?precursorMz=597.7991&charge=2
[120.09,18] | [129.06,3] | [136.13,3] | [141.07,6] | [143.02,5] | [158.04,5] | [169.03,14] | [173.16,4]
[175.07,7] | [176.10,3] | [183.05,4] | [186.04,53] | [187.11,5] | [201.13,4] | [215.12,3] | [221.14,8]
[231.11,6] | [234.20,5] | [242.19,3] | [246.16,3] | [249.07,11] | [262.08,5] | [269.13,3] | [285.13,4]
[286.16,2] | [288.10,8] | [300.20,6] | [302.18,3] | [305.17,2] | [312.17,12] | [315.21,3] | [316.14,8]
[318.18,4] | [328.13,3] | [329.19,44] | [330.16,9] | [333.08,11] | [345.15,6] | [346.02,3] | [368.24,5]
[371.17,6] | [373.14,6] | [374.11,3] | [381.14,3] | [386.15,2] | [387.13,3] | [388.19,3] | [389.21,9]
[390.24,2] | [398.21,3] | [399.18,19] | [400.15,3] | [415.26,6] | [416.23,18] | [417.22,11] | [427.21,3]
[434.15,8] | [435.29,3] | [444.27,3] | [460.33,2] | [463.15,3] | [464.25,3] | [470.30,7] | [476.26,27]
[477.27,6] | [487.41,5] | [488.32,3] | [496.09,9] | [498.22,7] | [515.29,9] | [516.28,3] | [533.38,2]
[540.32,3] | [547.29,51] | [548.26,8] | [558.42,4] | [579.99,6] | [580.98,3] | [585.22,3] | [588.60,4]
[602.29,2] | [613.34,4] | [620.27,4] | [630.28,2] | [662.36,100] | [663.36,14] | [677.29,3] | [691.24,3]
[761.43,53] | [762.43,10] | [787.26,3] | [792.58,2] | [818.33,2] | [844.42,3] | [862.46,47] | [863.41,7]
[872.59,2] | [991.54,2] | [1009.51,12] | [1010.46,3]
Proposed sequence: ANFTVDAFPGR
Estimated confidence: firm
Chemical formula: C54H79N15O16 | Theoretical neutral mass: 1193.5829 Da | Explained intensity: 64% | Bonds covered: 8 of 10 | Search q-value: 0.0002 | Precursor neutral mass: 1193.584 Da
Fragment annotation: 175.07 [y(1)+], 329.19 [y(3)+], 476.26 [y(4)+], 547.29 [y(5)+], 662.36 [y(6)+], 761.43 [y(7)+], 862.46 [y(8)+], 1009.51 [y(9)+], 186.04 [b(2)+], 333.08 [b(3)+], 434.15 [b(4)+], 215.12 [y(2)-NH3+], 312.17 [y(3)-NH3+], 844.42 [y(8)-H2O+], 991.54 [y(9)-H2O+], 169.03 [b(2)-NH3+], 315.21 [b(3)-H2O+], 316.14 [b(3)-NH3+], 416.23 [b(4)-H2O+], 515.29 [b(5)-H2O+], 630.28 [b(6)-H2O+], 305.17 [a(3)+], 120.09 [imm. F], 435.29 [b(4)+ iso1], 477.27 [y(4)+ iso1], 548.26 [y(5)+ iso1], 663.36 [y(6)+ iso1], 762.43 [y(7)+ iso1], 863.41 [y(8)+ iso1], 1010.46 [y(9)+ iso1]

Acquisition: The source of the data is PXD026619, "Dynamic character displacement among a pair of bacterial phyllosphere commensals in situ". The study covers Rhizobium sp. Leaf68 and Sphingomonas sp. Leaf257. Proteins were cut into peptides with trypsin. Measured on Orbitrap Fusion (HCD). Fragment m/z values are accurate only to about 0.5.